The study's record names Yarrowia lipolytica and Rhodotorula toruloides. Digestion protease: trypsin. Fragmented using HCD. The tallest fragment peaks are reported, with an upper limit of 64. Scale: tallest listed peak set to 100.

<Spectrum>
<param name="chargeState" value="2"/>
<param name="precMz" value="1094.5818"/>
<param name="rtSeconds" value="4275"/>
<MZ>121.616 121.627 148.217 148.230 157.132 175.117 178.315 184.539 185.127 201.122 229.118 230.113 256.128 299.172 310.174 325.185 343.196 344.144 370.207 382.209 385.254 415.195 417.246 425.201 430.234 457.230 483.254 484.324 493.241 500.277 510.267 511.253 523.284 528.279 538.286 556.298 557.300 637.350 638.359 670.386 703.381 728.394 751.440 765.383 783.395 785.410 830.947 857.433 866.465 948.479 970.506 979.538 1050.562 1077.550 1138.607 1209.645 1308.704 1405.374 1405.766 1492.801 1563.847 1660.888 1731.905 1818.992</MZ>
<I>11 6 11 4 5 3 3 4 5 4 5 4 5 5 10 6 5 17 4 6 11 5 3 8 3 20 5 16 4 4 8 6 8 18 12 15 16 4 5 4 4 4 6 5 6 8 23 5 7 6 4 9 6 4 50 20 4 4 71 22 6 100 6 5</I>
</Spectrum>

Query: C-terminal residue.
Arginine (R).

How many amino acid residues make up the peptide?
Its length is 22 residues.

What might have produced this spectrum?
1. ALGQSAPASPVAPAIEEDVPLR, almost certain

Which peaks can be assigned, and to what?
175.117 y1
385.254 y3
484.324 y4
728.394 y6
857.433 y7
970.506 y8
1138.607 y10
1209.645 y11
1308.704 y12
1405.766 y13
703.381 y13++
1492.801 y14
1563.847 y15
1660.888 y16
830.947 y16++
1731.905 y17
866.465 y17++
185.127 b2
370.207 b4
528.279 b6
783.395 b9
1050.562 b12
510.267 b6-H2O
511.253 b6-NH3
765.383 b9-H2O
157.132 a2
256.128 SAP internal
299.172 LGQ internal
344.144 EDV internal
523.284 PASPVA internal

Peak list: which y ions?
y1, y3, y4, y6, y7, y8, y10, y11, y12, y13, y14, y15, y16 and y17.

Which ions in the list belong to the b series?
b2, b4, b6, b9 and b12.

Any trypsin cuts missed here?
No missed cleavages.